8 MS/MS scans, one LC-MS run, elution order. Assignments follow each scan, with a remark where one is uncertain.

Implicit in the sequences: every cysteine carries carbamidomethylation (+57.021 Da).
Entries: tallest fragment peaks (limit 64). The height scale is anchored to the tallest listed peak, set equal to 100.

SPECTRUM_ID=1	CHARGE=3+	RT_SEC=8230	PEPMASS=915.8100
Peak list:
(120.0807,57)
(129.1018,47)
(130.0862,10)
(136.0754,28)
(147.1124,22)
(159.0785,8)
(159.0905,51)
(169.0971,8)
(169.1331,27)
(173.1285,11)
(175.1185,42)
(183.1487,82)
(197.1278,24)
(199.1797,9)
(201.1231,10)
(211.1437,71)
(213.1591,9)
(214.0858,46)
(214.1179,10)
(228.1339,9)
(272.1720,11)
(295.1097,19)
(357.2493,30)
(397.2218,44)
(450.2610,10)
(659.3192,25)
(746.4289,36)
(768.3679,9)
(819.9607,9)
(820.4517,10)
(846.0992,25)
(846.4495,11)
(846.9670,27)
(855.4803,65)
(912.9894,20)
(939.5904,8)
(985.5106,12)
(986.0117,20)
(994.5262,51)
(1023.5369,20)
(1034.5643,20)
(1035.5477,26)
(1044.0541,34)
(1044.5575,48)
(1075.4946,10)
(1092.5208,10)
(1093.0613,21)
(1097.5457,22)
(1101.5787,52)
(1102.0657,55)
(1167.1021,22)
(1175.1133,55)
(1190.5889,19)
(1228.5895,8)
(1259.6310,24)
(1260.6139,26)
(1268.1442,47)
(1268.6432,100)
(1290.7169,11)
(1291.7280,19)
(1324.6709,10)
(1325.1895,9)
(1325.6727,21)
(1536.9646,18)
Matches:
1. PLWFDVYDAFPPLREPVFQRPR, high
Calculated mass: 2744.4227 Da | Backbone bonds with an ion: 13 of 21 | Taxon: Homo sapiens | Observed mass: 2744.408 Da
What each peak is: 120.0807 [immonium F], 136.0754 [immonium Y], 159.0905 [immonium W], 169.1331 [internal PV-CO], 175.1185 [y1], 183.1487 [a2], 197.1278 [internal PV], 211.1437 [b2], 272.1720 [y2], 397.2218 [b3], 450.2610 [y7²⁺], 659.3192 [b5], 746.4289 [y12²⁺], 819.9607 [y13²⁺], 846.9670 [y14-NH3²⁺], 855.4803 [y14²⁺], 912.9894 [y15²⁺], 985.5106 [y16-H2O²⁺], 986.0117 [y16-NH3²⁺], 994.5262 [y16²⁺], 1035.5477 [y17-NH3²⁺], 1044.0541 [y17²⁺], 1044.5575 [y17²⁺ iso1], 1093.0613 [y18-NH3²⁺], 1101.5787 [y18²⁺], 1175.1133 [y19²⁺], 1259.6310 [y20-NH3²⁺], 1268.1442 [y20²⁺], 1268.6432 [y20²⁺ iso1], 1324.6709 [y21²⁺]

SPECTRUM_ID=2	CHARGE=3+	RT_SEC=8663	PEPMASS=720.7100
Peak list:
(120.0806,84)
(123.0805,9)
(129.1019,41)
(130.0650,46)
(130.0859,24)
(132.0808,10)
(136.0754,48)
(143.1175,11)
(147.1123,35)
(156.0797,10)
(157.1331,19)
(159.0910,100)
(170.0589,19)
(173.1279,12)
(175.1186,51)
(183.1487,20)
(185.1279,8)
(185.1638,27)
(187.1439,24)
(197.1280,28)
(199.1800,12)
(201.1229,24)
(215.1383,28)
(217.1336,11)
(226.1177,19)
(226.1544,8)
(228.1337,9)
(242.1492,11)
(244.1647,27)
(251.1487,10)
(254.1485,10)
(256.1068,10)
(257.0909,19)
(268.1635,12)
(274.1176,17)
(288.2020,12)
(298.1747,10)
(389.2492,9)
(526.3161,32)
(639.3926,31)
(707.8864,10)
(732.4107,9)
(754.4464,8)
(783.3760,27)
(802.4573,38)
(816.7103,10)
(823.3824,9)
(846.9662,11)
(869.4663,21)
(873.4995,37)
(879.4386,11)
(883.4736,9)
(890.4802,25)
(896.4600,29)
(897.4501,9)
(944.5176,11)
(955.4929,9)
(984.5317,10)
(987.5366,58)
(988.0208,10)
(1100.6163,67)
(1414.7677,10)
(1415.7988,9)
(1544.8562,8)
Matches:
1. WSAGTLENSILNAYLHTIR selected as M+1, fairly high
Calculated mass: 2158.1171 Da | Backbone bonds with an ion: 10 of 18 | Taxon: Homo sapiens | Observed mass: 2159.108 Da (M+1 peak)
What each peak is: 136.0754 [immonium Y], 159.0910 [immonium W], 175.1186 [y1], 256.1068 [b2-H2O], 274.1176 [b2], 288.2020 [y2], 389.2492 [y3], 639.3926 [y5], 707.8864 [y12²⁺], 802.4573 [y6], 873.4995 [y7], 987.5366 [y8], 1100.6163 [y9], 1414.7677 [y12]

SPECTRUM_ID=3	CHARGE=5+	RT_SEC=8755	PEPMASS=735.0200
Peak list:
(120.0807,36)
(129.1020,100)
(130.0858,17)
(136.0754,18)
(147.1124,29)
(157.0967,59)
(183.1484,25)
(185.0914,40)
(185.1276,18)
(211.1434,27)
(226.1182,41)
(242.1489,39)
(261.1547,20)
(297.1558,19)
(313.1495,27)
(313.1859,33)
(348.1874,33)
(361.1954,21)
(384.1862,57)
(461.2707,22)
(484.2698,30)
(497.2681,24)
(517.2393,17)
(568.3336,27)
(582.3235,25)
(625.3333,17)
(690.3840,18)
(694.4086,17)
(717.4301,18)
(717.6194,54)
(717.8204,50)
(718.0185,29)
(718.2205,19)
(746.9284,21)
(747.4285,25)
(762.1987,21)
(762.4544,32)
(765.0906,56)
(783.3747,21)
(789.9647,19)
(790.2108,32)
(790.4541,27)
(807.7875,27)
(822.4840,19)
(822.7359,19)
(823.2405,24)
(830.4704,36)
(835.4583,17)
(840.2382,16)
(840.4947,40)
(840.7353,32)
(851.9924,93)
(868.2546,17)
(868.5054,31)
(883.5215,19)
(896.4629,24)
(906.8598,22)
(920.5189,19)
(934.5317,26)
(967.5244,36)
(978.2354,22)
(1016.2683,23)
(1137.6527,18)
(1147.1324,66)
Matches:
1. SPQALQLTLALIKPDAVAHPLILEAVHQQILSNK selected as M+1, fairly high
Calculated mass: 3669.0982 Da | Backbone bonds with an ion: 19 of 33 | Taxon: Homo sapiens | Observed mass: 3670.064 Da (M+1 peak)
What each peak is: 129.1020 [y1-H2O], 130.0858 [y1-NH3], 147.1124 [y1], 157.0967 [a2], 183.1484 [internal PL-CO], 185.0914 [b2], 185.1276 [internal AL], 211.1434 [internal PL], 226.1182 [internal PQ], 242.1489 [internal LQ], 261.1547 [y2], 297.1558 [internal PQA], 313.1495 [b3], 313.1859 [internal QAL], 348.1874 [y3], 384.1862 [b4], 461.2707 [y4], 484.2698 [y8²⁺], 497.2681 [b5], 568.3336 [y15³⁺], 625.3333 [b6], 690.3840 [y12²⁺], 746.9284 [y13²⁺], 747.4285 [y13²⁺ iso1], 765.0906 [y21³⁺], 807.7875 [y22³⁺], 830.4704 [y7], 851.9924 [y15²⁺], 906.8598 [y25³⁺], 920.5189 [y16²⁺], 934.5317 [b9-H2O], 967.5244 [y8], 978.2354 [y27³⁺], 1147.1324 [y21²⁺]

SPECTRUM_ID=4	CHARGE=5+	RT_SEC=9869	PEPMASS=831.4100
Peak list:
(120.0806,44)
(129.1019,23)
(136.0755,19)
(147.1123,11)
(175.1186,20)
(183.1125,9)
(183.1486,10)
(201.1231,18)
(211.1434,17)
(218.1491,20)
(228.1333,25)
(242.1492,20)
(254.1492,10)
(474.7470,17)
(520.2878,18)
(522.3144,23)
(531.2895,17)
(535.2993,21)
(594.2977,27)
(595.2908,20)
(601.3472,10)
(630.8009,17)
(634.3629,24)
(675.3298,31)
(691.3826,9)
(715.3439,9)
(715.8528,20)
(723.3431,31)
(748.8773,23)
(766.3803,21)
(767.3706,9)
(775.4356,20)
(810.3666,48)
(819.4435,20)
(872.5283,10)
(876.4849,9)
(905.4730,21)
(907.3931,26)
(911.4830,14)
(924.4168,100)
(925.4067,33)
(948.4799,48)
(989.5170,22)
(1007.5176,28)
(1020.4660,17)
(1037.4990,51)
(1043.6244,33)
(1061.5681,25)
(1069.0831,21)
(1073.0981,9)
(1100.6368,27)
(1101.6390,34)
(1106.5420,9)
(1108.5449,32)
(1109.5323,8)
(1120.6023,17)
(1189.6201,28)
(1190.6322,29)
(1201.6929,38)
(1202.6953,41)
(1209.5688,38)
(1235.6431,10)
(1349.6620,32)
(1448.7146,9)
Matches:
1. AALPSHVVTMLDNFPTN[Deamidated]LHPMSQLSAAVTALNSESNFAR, low
2. AALPSHVVTMLDNFPTNLHPMSQ[Deamidated]LSAAVTALNSESNFAR, very low
3. AALPSHVVTMLDNFPTNLHPMSQLSAAVTALNSESNFAR selected as M+1, very low
Taxon: Homo sapiens | Observed mass: 4152.014 Da
What each peak is for the leading candidate: 120.0806 [immonium F], 175.1186 [y1], 242.1492 [internal AAV], 520.2878 [internal PSHVV], 594.2977 [y5], 723.3431 [y6], 748.8773 [b14²⁺], 775.4356 [b8], 810.3666 [y7], 876.4849 [b9], 907.3931 [y8-NH3], 924.4168 [y8], 989.5170 [b10-H2O], 1007.5176 [b10], 1020.4660 [y9-NH3], 1037.4990 [y9], 1108.5449 [y10], 1120.6023 [b11], 1209.5688 [y11], 1235.6431 [b12], 1349.6620 [b13]

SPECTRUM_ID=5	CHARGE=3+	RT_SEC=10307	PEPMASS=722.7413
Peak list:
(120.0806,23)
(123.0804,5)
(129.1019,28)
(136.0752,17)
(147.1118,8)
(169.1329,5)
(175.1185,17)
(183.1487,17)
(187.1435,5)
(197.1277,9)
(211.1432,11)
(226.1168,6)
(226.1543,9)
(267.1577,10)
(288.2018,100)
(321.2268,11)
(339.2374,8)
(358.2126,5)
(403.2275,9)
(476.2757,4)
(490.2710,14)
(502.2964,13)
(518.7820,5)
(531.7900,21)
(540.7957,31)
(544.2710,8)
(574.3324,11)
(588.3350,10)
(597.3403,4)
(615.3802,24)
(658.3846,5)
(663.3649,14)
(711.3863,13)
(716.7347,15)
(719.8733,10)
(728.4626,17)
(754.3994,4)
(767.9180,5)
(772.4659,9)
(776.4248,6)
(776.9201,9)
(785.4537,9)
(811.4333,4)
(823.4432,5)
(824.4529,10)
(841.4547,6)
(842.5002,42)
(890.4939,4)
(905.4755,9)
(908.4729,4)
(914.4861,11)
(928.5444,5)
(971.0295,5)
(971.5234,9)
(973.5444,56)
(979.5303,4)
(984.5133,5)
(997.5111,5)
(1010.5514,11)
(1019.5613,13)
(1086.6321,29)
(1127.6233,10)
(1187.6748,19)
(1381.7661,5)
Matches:
1. KPLFGEIGHTIMNLLVDLR, high
Calculated mass: 2165.2031 Da | Backbone bonds with an ion: 14 of 18 | Taxon: Homo sapiens | Observed mass: 2165.202 Da
What each peak is: 120.0806 [immonium F], 175.1185 [y1], 183.1487 [internal PL-CO], 211.1432 [internal PL], 226.1543 [b2], 288.2018 [y2], 321.2268 [b3-H2O], 339.2374 [b3], 358.2126 [internal PLF], 403.2275 [y3], 490.2710 [b9²⁺], 502.2964 [y4], 531.7900 [b10-H2O²⁺], 540.7957 [b10²⁺], 544.2710 [internal PLFGE], 588.3350 [b11-H2O²⁺], 597.3403 [b11²⁺], 615.3802 [y5], 716.7347 [parent-H2O³⁺], 719.8733 [b13²⁺], 728.4626 [y6], 776.4248 [b14²⁺], 776.9201 [b14²⁺ iso1], 785.4537 [b7], 824.4529 [b8-H2O], 842.5002 [y7], 905.4755 [y16-H2O²⁺], 914.4861 [y16²⁺], 971.0295 [y17²⁺], 971.5234 [y17²⁺ iso1], 973.5444 [y8], 979.5303 [b9], 1010.5514 [y18-H2O²⁺], 1019.5613 [y18²⁺], 1086.6321 [y9], 1187.6748 [y10], 1381.7661 [y12]

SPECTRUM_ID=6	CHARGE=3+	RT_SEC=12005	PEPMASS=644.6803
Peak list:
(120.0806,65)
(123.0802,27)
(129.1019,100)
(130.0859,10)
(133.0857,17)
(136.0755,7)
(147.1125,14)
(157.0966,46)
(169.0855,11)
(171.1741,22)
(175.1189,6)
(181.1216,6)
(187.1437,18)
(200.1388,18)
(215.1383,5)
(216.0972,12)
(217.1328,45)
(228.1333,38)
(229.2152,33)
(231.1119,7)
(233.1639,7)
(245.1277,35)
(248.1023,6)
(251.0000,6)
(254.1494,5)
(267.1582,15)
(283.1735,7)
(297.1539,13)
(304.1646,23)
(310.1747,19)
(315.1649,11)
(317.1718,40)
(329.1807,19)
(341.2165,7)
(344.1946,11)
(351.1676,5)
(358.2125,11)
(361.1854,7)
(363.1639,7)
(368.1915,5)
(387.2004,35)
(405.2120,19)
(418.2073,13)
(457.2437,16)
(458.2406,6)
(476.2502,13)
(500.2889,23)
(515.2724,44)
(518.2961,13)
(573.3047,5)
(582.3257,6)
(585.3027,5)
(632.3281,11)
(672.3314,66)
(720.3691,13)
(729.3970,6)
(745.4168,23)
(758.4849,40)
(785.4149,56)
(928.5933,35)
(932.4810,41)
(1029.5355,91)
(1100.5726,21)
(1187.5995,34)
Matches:
1. [Carbamyl]-IFTLNLSAPFISQFYK, high
Calculated mass: 1931.0193 Da | Backbone bonds with an ion: 14 of 15 | Taxon: Homo sapiens | Observed mass: 1931.019 Da
What each peak is: 120.0806 [immonium F], 129.1019 [a1], 130.0859 [y1-NH3], 136.0755 [immonium Y], 147.1125 [y1], 157.0966 [b1], 187.1437 [internal TL-CO], 200.1388 [internal LN-CO], 215.1383 [internal TL], 216.0972 [internal SQ], 217.1328 [internal PF-CO], 228.1333 [internal LN], 245.1277 [internal PF], 297.1539 [internal NLS-H2O], 304.1646 [b2], 310.1747 [y2], 315.1649 [internal NLS], 329.1807 [internal TLN], 341.2165 [internal LNL], 358.2125 [internal PFI], 363.1639 [internal SQF], 387.2004 [b3-H2O], 405.2120 [b3], 457.2437 [y3], 476.2502 [internal FTLN], 500.2889 [b4-H2O], 515.2724 [y8²⁺], 518.2961 [b4], 573.3047 [internal PFISQ], 585.3027 [y4], 672.3314 [y5], 720.3691 [internal PFISQF], 745.4168 [b6], 785.4149 [y6], 932.4810 [y7], 1029.5355 [y8], 1100.5726 [y9], 1187.5995 [y10]

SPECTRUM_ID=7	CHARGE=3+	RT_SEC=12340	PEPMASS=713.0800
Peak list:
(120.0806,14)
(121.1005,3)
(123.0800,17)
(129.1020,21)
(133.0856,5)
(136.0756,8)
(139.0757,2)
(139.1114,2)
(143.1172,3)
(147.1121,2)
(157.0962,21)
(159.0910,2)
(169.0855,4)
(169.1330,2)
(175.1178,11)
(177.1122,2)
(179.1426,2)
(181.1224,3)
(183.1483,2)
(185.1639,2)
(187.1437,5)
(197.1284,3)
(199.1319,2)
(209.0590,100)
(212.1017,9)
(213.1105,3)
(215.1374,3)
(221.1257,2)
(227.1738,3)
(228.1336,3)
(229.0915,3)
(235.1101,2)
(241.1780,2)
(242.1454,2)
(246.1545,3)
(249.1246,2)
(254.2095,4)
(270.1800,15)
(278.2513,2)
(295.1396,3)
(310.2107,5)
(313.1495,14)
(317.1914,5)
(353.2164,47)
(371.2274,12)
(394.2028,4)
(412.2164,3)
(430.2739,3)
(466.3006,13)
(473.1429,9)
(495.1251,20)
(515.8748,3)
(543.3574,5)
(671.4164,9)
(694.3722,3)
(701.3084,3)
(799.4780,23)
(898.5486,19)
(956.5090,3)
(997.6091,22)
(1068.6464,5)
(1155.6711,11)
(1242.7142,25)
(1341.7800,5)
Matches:
1. [Carbamyl]-ILTIPNTVSSAVVQQLLAAR, high
Calculated mass: 2136.2267 Da | Backbone bonds with an ion: 16 of 19 | Taxon: Homo sapiens | Observed mass: 2136.218 Da
What each peak is: 129.1020 [a1], 157.0962 [b1], 175.1178 [y1], 187.1437 [internal LT-CO], 197.1284 [internal LT-H2O], 212.1017 [internal PN], 215.1374 [internal LT], 227.1738 [internal LL], 228.1336 [internal VQ], 246.1545 [y2], 270.1800 [b2], 295.1396 [internal PNT-H2O], 313.1495 [internal PNT], 317.1914 [y3], 353.2164 [b3-H2O], 371.2274 [b3], 412.2164 [internal PNTV], 430.2739 [y4], 466.3006 [b4-H2O], 543.3574 [y5], 671.4164 [y6], 799.4780 [y7], 898.5486 [y8], 997.6091 [y9], 1068.6464 [y10], 1155.6711 [y11], 1242.7142 [y12], 1341.7800 [y13]

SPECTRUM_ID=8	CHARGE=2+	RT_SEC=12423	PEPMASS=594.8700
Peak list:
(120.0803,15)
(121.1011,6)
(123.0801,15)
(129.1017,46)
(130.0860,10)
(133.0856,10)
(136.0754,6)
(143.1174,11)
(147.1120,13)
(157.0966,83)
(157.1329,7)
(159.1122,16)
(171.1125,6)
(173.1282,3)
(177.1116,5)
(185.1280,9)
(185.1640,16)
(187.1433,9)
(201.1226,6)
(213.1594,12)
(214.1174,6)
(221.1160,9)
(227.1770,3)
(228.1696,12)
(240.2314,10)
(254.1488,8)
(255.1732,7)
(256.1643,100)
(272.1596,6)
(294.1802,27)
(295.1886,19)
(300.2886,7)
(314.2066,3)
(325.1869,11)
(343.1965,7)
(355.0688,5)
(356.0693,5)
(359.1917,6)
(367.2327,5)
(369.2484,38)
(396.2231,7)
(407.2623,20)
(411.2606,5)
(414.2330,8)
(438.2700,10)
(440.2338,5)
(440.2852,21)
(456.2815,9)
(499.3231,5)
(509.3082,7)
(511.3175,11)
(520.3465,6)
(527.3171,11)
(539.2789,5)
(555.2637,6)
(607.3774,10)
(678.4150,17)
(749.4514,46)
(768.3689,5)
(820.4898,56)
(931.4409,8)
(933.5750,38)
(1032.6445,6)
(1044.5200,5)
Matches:
1. [Carbamyl]-LVLAAASLLFK, high
Calculated mass: 1187.7278 Da | Backbone bonds with an ion: 10 of 10 | Taxon: Homo sapiens | Observed mass: 1187.725 Da
What each peak is: 120.0803 [immonium F], 129.1017 [a1], 130.0860 [y1-NH3], 147.1120 [y1], 157.0966 [b1], 157.1329 [internal LA-CO], 173.1282 [internal SL-CO], 185.1280 [internal LA], 185.1640 [internal VL-CO], 201.1226 [internal SL], 213.1594 [internal VL], 214.1174 [internal AAA], 228.1696 [a2], 254.1488 [internal ASL-H2O], 256.1643 [b2], 272.1596 [internal ASL], 294.1802 [y2], 295.1886 [y5-H2O²⁺], 314.2066 [internal SLL], 343.1965 [internal AASL], 369.2484 [b3], 407.2623 [y3], 440.2852 [b4], 511.3175 [b5], 520.3465 [y4], 607.3774 [y5], 678.4150 [y6], 749.4514 [y7], 820.4898 [y8], 933.5750 [y9], 1032.6445 [y10]

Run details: Sample: Homo sapiens. Recorded for this sample: run type: fraction series; strain: HEK293; material: cells; dose: 1 mg peptide; fraction: 04. For digestion, trypsin was used. Fragmentation was carried out by HCD.